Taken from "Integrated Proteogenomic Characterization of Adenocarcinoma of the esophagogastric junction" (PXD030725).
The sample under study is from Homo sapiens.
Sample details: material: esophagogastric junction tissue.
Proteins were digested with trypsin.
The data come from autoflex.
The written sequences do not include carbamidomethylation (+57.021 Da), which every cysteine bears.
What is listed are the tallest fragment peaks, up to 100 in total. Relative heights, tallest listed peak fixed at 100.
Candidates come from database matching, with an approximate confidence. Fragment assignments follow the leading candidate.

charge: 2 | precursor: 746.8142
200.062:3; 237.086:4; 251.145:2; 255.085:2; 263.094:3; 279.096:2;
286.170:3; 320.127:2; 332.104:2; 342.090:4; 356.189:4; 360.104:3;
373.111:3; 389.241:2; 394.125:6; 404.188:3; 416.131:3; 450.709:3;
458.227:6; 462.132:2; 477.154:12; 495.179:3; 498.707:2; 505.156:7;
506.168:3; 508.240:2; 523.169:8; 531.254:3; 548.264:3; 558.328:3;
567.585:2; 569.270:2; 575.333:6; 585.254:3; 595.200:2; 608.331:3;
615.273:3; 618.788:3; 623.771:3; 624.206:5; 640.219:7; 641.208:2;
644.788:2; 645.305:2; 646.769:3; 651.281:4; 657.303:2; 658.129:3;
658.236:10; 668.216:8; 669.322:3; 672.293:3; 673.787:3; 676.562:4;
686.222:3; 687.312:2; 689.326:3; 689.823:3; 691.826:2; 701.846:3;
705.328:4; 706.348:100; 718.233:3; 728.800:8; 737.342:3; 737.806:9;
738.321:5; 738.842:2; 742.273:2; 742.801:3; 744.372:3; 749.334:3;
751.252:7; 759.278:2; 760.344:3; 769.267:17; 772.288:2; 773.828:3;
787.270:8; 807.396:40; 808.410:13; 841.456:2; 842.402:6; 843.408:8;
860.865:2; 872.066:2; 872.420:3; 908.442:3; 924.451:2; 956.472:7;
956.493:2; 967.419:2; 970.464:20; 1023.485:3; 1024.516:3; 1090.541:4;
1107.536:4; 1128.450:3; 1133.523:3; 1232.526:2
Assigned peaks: 706.35 is y6; 807.40 is y7; 970.46 is y8; 769.27 is b6-H2O; 658.24 is a5; 737.81 is p-H2O^2+; 787.27 is b6; 523.17 is b4; 668.22 is b5-H2O; 505.16 is b4-H2O; 394.13 is internal N[Deamidated]DY; 342.09 is b3-H2O; 1133.52 is y9; 686.22 is b5; 360.10 is b3; 673.79 is y11-NH3^2+; 689.33 is y6-NH3; 332.10 is a3; 759.28 is a6; 279.10 is internal DY
Potential peptides:
* EN[Deamidated]DYYTPTGEFR, likely
Neutral mass: 1491.614 Da